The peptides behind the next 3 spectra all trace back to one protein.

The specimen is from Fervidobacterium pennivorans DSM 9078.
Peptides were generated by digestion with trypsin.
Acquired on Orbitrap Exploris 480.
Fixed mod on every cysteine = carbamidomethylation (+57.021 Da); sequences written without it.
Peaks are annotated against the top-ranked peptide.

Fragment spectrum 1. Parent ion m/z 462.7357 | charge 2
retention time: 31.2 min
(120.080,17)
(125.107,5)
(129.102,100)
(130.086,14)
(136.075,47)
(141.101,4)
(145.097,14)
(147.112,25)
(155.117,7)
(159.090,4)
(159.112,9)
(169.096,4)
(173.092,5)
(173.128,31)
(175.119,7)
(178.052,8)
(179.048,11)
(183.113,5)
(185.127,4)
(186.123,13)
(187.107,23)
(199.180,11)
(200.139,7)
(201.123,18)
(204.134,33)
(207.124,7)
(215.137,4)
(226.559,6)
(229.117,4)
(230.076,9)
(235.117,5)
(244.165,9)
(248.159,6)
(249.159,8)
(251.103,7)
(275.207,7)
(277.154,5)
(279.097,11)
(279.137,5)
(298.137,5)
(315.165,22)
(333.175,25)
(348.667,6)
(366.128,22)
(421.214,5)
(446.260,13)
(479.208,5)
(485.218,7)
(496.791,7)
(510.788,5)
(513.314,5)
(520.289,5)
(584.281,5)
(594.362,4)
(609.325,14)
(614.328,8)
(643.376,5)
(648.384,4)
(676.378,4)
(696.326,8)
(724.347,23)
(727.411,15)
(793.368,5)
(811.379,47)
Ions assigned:
m/z 147.11: y1
m/z 204.13: y2
m/z 333.18: y3
m/z 446.26: y4
m/z 609.33: y5
m/z 724.35: y6
m/z 811.38: y7
m/z 201.12: b2
m/z 479.21: b4
m/z 129.10: y1-H2O
m/z 130.09: y1-NH3
m/z 186.12: y2-H2O
m/z 187.11: y2-NH3
m/z 315.17: y3-H2O
m/z 793.37: y7-H2O
m/z 183.11: b2-H2O
m/z 298.14: b3-H2O
m/z 173.13: a2
m/z 249.16: internal YI-CO
m/z 251.10: internal DY-CO
m/z 277.15: internal YI
m/z 279.10: internal DY
m/z 366.13: internal SDY
m/z 136.08: imm(Y)
Match: LSDYIEGK (confidence 0.99)

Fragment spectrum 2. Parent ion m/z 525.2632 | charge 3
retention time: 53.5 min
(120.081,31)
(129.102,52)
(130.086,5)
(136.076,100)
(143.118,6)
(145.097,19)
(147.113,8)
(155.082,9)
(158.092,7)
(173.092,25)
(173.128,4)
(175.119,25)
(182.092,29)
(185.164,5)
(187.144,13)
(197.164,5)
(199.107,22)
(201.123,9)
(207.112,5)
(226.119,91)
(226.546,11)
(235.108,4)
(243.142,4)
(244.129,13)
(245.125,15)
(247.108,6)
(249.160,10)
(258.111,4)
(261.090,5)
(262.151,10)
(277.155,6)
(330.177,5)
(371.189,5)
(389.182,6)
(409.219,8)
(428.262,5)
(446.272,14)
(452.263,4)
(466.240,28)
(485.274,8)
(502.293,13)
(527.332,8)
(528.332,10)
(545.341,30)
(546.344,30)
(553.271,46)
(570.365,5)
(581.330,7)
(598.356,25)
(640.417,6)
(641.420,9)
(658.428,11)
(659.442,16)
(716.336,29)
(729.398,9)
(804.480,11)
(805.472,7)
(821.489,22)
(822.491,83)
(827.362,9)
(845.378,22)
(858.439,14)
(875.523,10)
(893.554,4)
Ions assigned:
m/z 175.12: y1
m/z 262.15: y2
m/z 409.22: y3
m/z 466.24: y4
m/z 553.27: y5
m/z 716.34: y6
m/z 845.38: y7
m/z 485.27: b4
m/z 243.14: b4++
m/z 598.36: b5
m/z 729.40: b6
m/z 858.44: b7
m/z 158.09: y1-NH3
m/z 245.13: y2-NH3
m/z 827.36: y7-H2O
m/z 581.33: b5-NH3
m/z 570.37: a5
m/z 120.08: imm(F)
m/z 136.08: imm(Y)
Match: KVEQLMEYSGFSR (confidence 0.99)

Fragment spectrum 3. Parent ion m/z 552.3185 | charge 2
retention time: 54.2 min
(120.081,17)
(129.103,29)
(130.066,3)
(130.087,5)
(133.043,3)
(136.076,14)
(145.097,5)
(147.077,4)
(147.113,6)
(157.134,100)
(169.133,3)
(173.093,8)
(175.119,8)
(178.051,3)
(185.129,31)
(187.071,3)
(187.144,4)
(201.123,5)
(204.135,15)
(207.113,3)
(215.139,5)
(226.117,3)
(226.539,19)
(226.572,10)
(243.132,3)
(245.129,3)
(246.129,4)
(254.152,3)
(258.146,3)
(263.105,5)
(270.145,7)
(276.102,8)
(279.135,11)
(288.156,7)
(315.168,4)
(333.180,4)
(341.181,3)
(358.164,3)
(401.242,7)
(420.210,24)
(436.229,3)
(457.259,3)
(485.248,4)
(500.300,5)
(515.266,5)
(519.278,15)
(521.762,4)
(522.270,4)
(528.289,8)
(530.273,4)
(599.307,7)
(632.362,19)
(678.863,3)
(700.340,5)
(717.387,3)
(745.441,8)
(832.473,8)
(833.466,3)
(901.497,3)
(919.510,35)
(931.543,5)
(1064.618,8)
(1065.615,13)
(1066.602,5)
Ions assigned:
m/z 147.11: y1
m/z 204.14: y2
m/z 333.18: y3
m/z 420.21: y4
m/z 519.28: y5
m/z 632.36: y6
m/z 745.44: y7
m/z 832.47: y8
m/z 919.51: y9
m/z 185.13: b2
m/z 129.10: y1-H2O
m/z 130.09: y1-NH3
m/z 315.17: y3-H2O
m/z 901.50: y9-H2O
m/z 254.15: b3-H2O
m/z 341.18: b4-H2O
m/z 157.13: a2
m/z 187.07: internal EG
m/z 201.12: internal IS
m/z 270.15: internal ISS-H2O
m/z 288.16: internal ISS
m/z 401.24: internal ISSL
Match: AISSLLVSEGK (confidence 0.99)

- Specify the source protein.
  Alcohol dehydrogenase, class IV (Ferpe_1234, H9UCS9).

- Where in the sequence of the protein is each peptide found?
  AISSLLVSEGK (107-117), LSDYIEGK (118-125), KVEQLMEYSGFSR (315-327).

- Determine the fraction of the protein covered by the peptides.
  They cover 9% of the protein, 32 of its 372 residues.